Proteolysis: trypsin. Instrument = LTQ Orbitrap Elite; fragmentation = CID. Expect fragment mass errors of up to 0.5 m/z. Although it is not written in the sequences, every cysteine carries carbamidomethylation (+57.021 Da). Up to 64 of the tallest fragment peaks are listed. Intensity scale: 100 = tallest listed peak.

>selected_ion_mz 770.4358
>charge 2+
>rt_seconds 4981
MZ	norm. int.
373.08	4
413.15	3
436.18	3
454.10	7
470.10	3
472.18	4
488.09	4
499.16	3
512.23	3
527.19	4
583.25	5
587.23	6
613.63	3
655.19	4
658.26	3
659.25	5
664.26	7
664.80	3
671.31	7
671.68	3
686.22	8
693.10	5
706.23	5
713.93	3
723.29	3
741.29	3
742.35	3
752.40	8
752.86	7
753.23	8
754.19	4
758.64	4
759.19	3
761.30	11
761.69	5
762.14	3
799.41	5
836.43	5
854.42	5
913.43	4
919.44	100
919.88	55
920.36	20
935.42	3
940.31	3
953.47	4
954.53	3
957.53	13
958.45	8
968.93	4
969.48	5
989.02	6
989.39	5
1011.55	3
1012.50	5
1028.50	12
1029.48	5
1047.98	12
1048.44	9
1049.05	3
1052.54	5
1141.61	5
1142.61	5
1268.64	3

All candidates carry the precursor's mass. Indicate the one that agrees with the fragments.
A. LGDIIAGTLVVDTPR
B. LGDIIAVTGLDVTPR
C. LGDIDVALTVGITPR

LGDIIAGTLVVDTPR, listed as A.

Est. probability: 90%
Matched peaks:
mz,ion
373.08,y3
488.09,y4
512.23,b5
583.25,b6
587.23,y5
686.22,y6
723.29,b8-18
741.29,b8
761.30,parent-18^2
799.41,y7
836.43,b9-18
854.42,b9
935.42,b10-18
953.47,b10
954.53,b10 isotope
957.53,y9
958.45,y9 isotope
1011.55,y10-17
1028.50,y10
1029.48,y10 isotope
1052.54,b11
1141.61,y11
1268.64,b13